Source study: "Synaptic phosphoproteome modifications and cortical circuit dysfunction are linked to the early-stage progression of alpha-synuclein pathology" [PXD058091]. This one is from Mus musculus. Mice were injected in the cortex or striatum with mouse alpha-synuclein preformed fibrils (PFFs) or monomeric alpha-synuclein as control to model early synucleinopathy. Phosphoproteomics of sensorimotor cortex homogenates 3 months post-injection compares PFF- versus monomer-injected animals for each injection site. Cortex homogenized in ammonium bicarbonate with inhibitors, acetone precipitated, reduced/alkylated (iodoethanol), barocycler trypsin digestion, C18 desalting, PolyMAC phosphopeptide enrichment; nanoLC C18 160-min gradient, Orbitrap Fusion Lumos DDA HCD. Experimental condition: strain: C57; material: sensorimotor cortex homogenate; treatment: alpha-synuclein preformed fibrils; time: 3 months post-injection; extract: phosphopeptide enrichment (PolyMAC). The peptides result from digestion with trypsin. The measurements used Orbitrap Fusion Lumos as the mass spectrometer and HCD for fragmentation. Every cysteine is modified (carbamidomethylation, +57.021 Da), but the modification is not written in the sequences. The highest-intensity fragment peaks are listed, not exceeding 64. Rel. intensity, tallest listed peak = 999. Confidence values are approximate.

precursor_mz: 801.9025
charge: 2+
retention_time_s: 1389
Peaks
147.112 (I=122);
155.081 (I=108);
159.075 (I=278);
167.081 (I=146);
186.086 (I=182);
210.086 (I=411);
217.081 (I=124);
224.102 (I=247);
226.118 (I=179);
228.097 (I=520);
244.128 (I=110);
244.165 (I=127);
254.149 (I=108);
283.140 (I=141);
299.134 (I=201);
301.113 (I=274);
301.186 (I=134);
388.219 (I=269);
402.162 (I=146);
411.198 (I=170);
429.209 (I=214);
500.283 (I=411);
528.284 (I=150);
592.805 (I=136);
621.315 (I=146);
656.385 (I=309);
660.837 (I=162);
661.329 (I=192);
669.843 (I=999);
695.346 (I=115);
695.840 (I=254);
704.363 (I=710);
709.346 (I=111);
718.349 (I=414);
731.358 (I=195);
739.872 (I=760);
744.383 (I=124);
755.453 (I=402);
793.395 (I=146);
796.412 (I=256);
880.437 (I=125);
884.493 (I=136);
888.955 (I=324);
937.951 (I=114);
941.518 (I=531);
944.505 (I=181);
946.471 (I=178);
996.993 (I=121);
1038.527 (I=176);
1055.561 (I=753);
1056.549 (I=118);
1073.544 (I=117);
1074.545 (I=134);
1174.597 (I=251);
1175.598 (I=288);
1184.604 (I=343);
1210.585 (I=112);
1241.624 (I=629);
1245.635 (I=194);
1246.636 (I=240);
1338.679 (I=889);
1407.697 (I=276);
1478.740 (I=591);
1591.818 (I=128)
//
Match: GGDKATESLQEVSGPK 0.90
Modified residues: none; Formula: C66H111N19O27; Calculated monoisotopic mass: 1601.7897 Da; Cleavages seen: 9 of 15; Protein match: Oxidation resistance protein 1 (Oxr1, Q4KMM3); Residues: 416-431; Species: Mus musculus; Neutral mass: 1601.790 Da; Residues the ladder does not order: G1-K4, S8-L9, Q10-V12
Fragment annotation: 1175.60 y11 isotope; 388.22 y4; 1174.60 y11; 1246.64 y12 isotope; 429.21 b5; 1245.64 y12; 944.51 y9; 411.20 b5-18; 793.40 precursor-17^2+; 1074.55 y10 isotope; 301.19 y3; 244.17 y2; 744.38 y7; 147.11 y1; 1073.54 y10